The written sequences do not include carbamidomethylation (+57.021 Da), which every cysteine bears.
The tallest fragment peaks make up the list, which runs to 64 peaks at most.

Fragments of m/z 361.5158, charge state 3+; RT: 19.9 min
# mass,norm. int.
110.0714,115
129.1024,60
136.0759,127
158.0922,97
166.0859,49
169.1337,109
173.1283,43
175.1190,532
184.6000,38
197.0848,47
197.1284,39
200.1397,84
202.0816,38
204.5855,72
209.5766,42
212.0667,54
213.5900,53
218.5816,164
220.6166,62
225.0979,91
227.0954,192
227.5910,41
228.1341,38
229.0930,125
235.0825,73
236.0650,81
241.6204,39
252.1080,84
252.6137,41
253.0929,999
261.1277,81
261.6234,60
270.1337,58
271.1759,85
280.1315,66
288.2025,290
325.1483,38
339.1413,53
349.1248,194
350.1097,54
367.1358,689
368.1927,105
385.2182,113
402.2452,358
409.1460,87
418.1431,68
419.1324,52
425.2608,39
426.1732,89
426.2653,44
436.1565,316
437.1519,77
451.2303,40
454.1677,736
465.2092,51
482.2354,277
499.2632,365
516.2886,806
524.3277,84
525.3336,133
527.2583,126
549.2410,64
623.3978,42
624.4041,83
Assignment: DHNSLNNLR, probability 0.99
Error: -0.8 ppm
Matched intensity: 70%
Bonds covered: 7 of 8
Marked peaks: Imm-H 110.0714, y1-NH3 158.0922, y1 175.1190, int(LN-CO) 200.1397, int(NS) 202.0816, b4-H2O^2+ 218.5816, a2 225.0979, int(LN) 228.1341, int(NN) 229.0930, b2-H2O 235.0825, int(HN) 252.1080, b2 253.0929, y2-NH3 271.1759, y2 288.2025, a3 339.1413, b3-H2O 349.1248, b3-NH3 350.1097, b3 367.1358, y3-NH3 385.2182, y3 402.2452, a4 426.1732, b4-H2O 436.1565, b4 454.1677, y4-NH3 499.2632, y4 516.2886, b5-H2O 549.2410

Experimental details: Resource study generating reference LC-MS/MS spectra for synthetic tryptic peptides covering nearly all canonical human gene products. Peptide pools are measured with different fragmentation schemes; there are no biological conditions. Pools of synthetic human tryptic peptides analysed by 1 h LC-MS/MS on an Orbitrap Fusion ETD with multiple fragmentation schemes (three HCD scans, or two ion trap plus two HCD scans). Conditions of this sample: run type: standard. Fragment ions were generated by HCD. Material: synthetic peptides.